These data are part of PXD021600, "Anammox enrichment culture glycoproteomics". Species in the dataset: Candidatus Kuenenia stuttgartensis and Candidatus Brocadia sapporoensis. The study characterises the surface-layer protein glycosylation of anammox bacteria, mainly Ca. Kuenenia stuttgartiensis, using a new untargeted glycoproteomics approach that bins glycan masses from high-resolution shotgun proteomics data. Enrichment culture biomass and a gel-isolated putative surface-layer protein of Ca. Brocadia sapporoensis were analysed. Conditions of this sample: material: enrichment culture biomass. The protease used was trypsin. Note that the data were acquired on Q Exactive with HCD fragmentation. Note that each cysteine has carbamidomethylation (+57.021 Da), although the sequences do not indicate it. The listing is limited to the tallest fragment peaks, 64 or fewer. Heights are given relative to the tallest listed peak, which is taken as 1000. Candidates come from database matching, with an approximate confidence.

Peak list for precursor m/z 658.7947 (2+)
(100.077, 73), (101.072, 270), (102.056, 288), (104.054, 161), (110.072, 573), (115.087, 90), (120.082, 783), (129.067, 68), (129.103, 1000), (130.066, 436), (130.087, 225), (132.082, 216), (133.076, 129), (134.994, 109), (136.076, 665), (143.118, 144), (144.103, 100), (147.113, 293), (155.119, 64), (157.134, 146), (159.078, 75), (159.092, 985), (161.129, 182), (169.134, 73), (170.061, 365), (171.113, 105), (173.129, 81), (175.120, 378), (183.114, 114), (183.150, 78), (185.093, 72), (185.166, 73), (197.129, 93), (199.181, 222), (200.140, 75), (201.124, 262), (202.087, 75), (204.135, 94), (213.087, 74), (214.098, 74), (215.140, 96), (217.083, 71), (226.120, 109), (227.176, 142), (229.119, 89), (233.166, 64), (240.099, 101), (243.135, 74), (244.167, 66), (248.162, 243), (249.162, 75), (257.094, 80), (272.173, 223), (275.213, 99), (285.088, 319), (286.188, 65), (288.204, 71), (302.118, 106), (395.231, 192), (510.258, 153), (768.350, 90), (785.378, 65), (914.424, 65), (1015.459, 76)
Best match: unassigned
Observed mass: 1315.575 Da